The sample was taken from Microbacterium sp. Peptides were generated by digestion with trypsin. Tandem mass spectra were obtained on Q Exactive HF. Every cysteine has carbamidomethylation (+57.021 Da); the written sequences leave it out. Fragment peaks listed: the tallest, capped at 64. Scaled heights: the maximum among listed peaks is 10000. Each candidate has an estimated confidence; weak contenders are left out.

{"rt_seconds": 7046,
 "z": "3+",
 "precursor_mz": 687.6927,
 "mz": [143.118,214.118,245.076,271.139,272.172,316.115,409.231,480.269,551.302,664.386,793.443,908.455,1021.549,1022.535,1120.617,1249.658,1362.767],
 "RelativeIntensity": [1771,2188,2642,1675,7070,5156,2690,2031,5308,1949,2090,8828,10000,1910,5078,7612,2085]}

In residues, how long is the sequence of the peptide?
20 residues long.

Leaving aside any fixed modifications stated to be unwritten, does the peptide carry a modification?
Negative.

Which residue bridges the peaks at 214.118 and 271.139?
Measured gap 57.021 versus residue mass 57.021: a match to glycine (G).

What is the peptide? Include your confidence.
GGVGLDEAIEVIDELAAHPR
Match confidence: near certain

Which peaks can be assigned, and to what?
y2 272.172; y3 409.231; y4 480.269; y5 551.302; y6 664.386; y7 793.443; y8 908.455; y9 1021.549; y10 1120.617; y11 1249.658; b3 214.118; b4 271.139; b11-H2O 1022.535; internal DE 245.076; internal DEA 316.115